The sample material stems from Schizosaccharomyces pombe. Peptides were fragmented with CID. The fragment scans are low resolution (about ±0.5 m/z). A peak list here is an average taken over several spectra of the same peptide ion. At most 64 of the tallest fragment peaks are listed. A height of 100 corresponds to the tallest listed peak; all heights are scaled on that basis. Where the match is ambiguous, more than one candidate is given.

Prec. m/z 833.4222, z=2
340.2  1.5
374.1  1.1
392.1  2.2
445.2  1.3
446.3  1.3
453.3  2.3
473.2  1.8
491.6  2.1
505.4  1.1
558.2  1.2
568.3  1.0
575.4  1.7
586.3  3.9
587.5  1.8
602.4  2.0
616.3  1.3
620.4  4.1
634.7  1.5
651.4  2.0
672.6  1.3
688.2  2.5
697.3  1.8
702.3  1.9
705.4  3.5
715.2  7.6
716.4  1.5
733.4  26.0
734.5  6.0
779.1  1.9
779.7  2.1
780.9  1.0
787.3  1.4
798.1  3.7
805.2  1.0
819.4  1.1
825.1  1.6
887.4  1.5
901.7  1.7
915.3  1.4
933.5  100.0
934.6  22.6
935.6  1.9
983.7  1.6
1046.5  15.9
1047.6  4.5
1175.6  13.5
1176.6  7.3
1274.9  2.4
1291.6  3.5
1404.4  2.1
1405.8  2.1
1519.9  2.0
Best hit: FDEVEIPGQYLLDK, 99%
PTMs: none
Molecular formula: C77H116N16O25
Share of listed intensity explained: 79%
Cleavages seen: 8 of 13
Source protein: NuA4 acetyltransferase complex subunit Tra2 (tra2, Q10064)
Position in protein: 3259-3272
Stretches of unproven order: F1-E3, P7-G8, Y10-L11, L12-D13
Annotated peaks: 933.5: y8 | 733.4: b6 | 934.6: y8 13C | 1046.5: y9 | 1175.6: y10 | 715.2: b6-H2O | 1176.6: y10 13C | 734.5: b6 13C | 1047.6: y9 13C | 620.4: b5 | 705.4: a6 | 1291.6: b11 | 1274.9: y11 | 392.1: b3 | 779.7: y6 | 651.4: y5 | 1519.9: b13